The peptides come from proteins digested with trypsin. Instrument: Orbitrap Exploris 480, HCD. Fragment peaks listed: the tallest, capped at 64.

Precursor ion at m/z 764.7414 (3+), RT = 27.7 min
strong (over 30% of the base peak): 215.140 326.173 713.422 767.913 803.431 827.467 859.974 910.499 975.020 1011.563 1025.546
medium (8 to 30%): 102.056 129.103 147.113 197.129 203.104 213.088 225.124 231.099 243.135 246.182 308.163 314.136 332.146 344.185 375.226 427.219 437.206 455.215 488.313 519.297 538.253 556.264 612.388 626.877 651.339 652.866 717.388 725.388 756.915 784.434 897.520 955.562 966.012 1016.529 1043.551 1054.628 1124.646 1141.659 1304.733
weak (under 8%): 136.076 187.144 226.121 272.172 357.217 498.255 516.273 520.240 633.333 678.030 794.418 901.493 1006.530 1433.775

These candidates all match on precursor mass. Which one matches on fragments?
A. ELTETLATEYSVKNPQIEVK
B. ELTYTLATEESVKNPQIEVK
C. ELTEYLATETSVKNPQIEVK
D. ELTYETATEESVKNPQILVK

Best fit: A
Matched ions (b and y): 22 for A, 14 for B, 15 for C and 6 for D.

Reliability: 0.99
Assignments: y1 = 147.11, y2 = 246.18, y3 = 375.23, y4 = 488.31, y6 = 713.42, y6++ = 357.22, y7 = 827.47, y8 = 955.56, y9 = 1054.63, y10 = 1141.66, y11 = 1304.73, y11++ = 652.87, y12 = 1433.78, y12++ = 717.39, y13++ = 767.91, y14++ = 803.43, y15++ = 859.97, y16++ = 910.50, y17++ = 975.02, y18++ = 1025.55, b2 = 243.14, b3 = 344.19, y1-H2O = 129.10, y10-NH3 = 1124.65, y16-H2O++ = 901.49, y17-H2O++ = 966.01, y18-H2O++ = 1016.53, b2-H2O = 225.12, b3-H2O = 326.17, b4-H2O = 455.22, b5-H2O = 556.26, a1 = 102.06, a2 = 215.14, internal-TE-CO = 203.10, internal-TE-H2O = 213.09, internal-PQ = 226.12, internal-TE = 231.10, internal-TET-H2O = 314.14, internal-TET = 332.15, Y immonium = 136.08
Further peaks fit a co-eluting peptide: YNKLNLGDIGGIPR, 2+, precursor 765.43. Ions: y2 = 272.17, b4 = 519.30, y6 = 612.39, y8 = 784.43, y9 = 897.52, y10 = 1011.56